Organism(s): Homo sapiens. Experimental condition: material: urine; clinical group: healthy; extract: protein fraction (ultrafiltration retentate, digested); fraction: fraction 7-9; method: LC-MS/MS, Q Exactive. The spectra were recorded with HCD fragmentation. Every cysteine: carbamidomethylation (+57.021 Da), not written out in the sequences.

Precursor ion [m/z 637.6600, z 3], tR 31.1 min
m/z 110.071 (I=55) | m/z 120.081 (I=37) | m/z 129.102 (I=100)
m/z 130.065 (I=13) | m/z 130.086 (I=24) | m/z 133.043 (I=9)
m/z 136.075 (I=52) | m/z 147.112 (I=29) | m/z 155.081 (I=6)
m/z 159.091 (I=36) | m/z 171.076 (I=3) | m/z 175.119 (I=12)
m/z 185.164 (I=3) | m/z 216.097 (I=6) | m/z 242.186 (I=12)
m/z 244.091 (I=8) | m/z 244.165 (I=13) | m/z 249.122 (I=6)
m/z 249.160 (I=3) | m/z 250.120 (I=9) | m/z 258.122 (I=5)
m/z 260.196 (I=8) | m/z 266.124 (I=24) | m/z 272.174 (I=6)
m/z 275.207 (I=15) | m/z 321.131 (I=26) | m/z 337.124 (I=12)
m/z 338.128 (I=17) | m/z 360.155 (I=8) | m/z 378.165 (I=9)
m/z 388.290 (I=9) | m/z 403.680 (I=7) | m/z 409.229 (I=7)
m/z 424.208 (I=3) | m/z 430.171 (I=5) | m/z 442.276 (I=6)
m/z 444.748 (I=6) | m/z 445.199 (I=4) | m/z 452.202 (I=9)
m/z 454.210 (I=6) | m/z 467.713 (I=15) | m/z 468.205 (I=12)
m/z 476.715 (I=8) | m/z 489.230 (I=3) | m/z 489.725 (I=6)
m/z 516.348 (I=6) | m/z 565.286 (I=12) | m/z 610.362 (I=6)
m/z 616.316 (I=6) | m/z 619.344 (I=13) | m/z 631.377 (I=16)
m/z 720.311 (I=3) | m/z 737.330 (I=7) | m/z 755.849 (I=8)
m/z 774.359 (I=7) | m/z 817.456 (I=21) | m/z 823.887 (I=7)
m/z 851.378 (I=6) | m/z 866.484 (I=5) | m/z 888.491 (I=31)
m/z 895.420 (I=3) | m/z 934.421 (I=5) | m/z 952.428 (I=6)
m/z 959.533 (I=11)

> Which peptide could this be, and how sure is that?
* AGHWLGDNTAAWDQLKK 90%

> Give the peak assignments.
y1-H2O 129.102 | immonium H 110.071 | immonium W 159.091 | y7 888.491 | y1 147.112 | b3 266.124 | y1-NH3 130.086 | y6 817.456 | y5 631.377 | b9-H2O++ 467.713 | y2 275.207 | LK internal 242.186 | b5 565.286 | b9-NH3++ 468.205 | y8 959.533 | b4 452.202 | y3 388.290 | b9++ 476.715 | DQ internal 244.091 | b7 737.330 | y6++ 409.229 | y7++ 444.748 | b8 851.378 | b9 952.428 | y4 516.348 | NT internal 216.097 | b9-H2O 934.421 | AW internal 258.122 | WDQ internal 430.171 | a4 424.208

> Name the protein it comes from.
Maltase-glucoamylase (MGAM, O43451), residues 1520 to 1536.

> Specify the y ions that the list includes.
y1, y2, y3, y4, y5, y6, y7 and y8.